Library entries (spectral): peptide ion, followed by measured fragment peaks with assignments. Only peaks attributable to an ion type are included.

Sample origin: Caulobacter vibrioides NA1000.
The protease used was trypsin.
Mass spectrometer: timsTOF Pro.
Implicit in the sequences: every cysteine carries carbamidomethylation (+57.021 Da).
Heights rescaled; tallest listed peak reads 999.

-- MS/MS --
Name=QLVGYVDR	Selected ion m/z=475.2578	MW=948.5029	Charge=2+
MZ | Intensity | annotation
:--- | :--- | :---
214.157 | 51 | a2
224.141 | 90 | b2-H2O
389.215 | 101 | y3
544.276 | 28 | b5-NH3
552.276 | 230 | y4
609.297 | 999 | y5
708.364 | 947 | y6
821.447 | 231 | y7
Conf.: 0.99

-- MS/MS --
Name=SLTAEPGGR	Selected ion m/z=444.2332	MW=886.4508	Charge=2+
MZ | Intensity | annotation
:--- | :--- | :---
272.137 | 15 | y3-NH3
284.164 | 92 | b3-H2O
289.159 | 31 | y3
302.136 | 29 | int TAE
302.171 | 103 | b3
355.200 | 34 | b4-H2O
369.188 | 147 | y4-NH3
386.215 | 646 | y4
435.225 | 29 | prec-H2O²⁺
484.236 | 25 | b5-H2O
497.245 | 59 | y5-H2O
502.245 | 14 | b5
515.256 | 166 | y5
586.293 | 543 | y6
669.335 | 54 | y7-H2O
687.340 | 999 | y7
782.414 | 51 | y8-H2O
Conf.: 0.99